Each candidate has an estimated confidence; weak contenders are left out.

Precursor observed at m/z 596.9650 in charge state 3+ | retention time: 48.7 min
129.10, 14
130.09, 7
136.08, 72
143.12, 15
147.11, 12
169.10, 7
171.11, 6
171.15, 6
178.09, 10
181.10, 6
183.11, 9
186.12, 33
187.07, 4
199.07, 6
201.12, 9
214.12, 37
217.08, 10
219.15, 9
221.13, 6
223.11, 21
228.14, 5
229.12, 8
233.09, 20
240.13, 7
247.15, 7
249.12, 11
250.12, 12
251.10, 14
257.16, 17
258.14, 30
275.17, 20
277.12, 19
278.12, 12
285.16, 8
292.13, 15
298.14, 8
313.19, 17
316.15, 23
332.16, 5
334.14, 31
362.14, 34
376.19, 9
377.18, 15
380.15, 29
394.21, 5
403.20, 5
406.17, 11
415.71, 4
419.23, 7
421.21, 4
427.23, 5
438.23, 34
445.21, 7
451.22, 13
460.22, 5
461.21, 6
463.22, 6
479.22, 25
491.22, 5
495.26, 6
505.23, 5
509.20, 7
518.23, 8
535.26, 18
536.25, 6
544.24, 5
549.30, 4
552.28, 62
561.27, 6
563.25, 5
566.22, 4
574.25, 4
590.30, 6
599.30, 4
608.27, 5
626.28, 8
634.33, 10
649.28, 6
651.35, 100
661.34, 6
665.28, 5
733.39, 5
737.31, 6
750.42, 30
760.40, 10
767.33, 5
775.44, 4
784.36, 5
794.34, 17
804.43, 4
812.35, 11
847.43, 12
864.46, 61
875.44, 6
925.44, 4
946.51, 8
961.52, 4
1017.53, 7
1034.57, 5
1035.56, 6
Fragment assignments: y5 at 651.35, immonium Y at 136.08, y4 at 552.28, y7 at 864.46, int(NV) at 214.12, b3-H2O at 362.14, y3 at 438.23, int(NV-CO) at 186.12, int(FEG) at 334.14, y6 at 750.42, y2-NH3 at 258.14, b3 at 380.15, b4 at 479.22, int(SEV) at 316.15, a2 at 223.11, b2-H2O at 233.09, y2 at 275.17, int(FE) at 277.12, y4-NH3 at 535.26, y2-H2O at 257.16, b7-H2O at 794.34, int(NVV) at 313.19, int(VNY) at 377.18, int(GI-CO) at 143.12, int(YQ) at 292.13, y1-H2O at 129.10, b2 at 251.10, a4 at 451.22, y1 at 147.11, int(NY-CO) at 250.12, int(NY) at 278.12, y7-NH3 at 847.43, int(NYQ) at 406.17, b7 at 812.35, int(FE-CO) at 249.12, int(SE) at 217.08, y5-NH3 at 634.33, int(VF-CO) at 219.15, int(EV-CO) at 201.12, int(EVF) at 376.19, int(EV) at 229.12, int(GIN) at 285.16, b5 at 626.28, int(SEV-H2O) at 298.14, y1-NH3 at 130.09, int(VF) at 247.15, b6-H2O at 737.31, int(SEVF) at 463.22, int(GI) at 171.11, b4-H2O at 461.21, int(SE-H2O) at 199.07, b5-H2O at 608.27, y9 at 1034.57, int(IN) at 228.14, y6-NH3 at 733.39, int(EVFE) at 505.23, int(NVVN) at 427.23, y3-NH3 at 421.21, b8 at 925.44, int(EG) at 187.07
Sequences that fit:
* YSEVFEGINVVNYQK - 99%
Modified residues: none | Intensity explained: 82% | Cleavages seen: 13 of 14 | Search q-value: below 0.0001 | Order not shown by the fragments: Y1-S2

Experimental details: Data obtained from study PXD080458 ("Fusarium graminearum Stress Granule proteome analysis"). The sample derives from Fusarium graminearum. The study characterises heat shock-induced stress granule-like structures in the wheat pathogen Fusarium graminearum, using purification followed by RNA-seq and proteomics. Proteins in the stress granule-enriched fraction were compared with whole-cell lysate under heat shock to find putative stress granule components, such as the mRNA export factor FgYra1. Recorded for this sample: extract: stress granule-enriched fraction. Proteolysis: trypsin. MS instrument: Q Exactive.